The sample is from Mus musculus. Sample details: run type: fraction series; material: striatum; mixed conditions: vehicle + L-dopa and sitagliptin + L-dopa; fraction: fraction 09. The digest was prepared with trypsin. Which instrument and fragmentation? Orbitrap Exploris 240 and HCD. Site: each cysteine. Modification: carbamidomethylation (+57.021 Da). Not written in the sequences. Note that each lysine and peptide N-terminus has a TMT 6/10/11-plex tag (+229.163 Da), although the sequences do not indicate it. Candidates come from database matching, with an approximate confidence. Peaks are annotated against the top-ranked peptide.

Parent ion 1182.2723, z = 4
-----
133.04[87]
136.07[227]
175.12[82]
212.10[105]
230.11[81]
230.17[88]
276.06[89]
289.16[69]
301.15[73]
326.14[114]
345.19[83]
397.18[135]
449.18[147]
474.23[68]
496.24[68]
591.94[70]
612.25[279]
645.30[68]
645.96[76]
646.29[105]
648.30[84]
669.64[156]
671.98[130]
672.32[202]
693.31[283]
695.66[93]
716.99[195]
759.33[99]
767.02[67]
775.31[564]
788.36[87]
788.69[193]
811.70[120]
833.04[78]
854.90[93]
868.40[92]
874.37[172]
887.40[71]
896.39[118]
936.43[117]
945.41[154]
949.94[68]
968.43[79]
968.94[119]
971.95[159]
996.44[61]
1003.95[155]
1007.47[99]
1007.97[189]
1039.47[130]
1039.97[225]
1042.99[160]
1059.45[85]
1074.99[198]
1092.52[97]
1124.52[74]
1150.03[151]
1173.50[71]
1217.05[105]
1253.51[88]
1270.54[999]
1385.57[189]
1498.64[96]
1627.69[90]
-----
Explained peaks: imm. C(cam) at 133.04; imm. Y at 136.07; y1 at 175.12; PN internal at 212.10; TQ internal at 230.11; cleaved tag at 230.17; DC internal at 276.06; y2 at 289.16; TQA internal at 301.15; PNN internal at 326.14; b1 at 345.19; PNNA internal at 397.18; y3 at 449.18; b2 at 474.23; PNNAV internal at 496.24; y4 at 612.25; b4 at 645.30; b12+++ at 645.96; b12+++ M+1 at 646.29; b13+++ at 669.64; b14+++ at 693.31; b15+++ at 716.99; b5 at 759.33; y5 at 775.31; b17+++ at 788.36; b17+++ M+1 at 788.69; a6 at 868.40; y6 at 874.37; b6 at 896.39; y7 at 945.41; b12++ at 968.43; b12++ M+1 at 968.94; b13++ at 1003.95; b14++ at 1039.47; b14++ M+1 at 1039.97; y8 at 1059.45; b15++ at 1074.99; b16++ at 1124.52; y9 at 1173.50; y10-NH3 at 1253.51; y10 at 1270.54; y11 at 1385.57; y12 at 1498.64; y13 at 1627.69
Likeliest peptide: DEGNNHM[Oxidation]KEENYAAAVDCYTQAIELDPNNAVYYCNR
Assignment confidence: 99%
PTMs: oxidation on M7
Chemical formula: C194[13C]8H303N53[15N]2O70S3
Error: -12.9 ppm
Backbone bonds with an ion: 24 of 35
Species: Mus musculus